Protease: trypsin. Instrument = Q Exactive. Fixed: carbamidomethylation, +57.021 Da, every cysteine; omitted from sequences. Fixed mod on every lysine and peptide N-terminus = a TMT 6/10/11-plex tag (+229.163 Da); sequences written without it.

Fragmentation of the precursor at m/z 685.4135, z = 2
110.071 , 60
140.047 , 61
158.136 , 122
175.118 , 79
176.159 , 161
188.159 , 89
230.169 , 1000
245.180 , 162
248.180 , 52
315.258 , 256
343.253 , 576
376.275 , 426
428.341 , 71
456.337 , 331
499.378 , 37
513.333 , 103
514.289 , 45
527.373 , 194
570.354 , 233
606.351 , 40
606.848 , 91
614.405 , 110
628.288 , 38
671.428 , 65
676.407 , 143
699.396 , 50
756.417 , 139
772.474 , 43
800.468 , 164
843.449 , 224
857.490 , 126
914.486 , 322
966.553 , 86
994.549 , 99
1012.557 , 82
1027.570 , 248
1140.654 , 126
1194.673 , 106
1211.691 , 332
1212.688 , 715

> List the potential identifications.
LIASGEGHK - 99%

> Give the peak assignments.
110.071 is H immonium, 230.169 is whole tag, 315.258 is a1, 343.253 is b1, 376.275 is y1, 428.341 is a2, 456.337 is b2, 499.378 is a3, 513.333 is y2, 514.289 is y8++, 527.373 is b3, 570.354 is y3, 614.405 is b4, 671.428 is b5, 676.407 is precursor-H2O++, 699.396 is y4, 756.417 is y5, 772.474 is a6, 800.468 is b6, 843.449 is y6, 857.490 is b7, 914.486 is y7, 966.553 is a8, 994.549 is b8, 1027.570 is y8

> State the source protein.
Coronin (NEMVEDRAFT_v1g206544, A7S473), residues 215 to 223.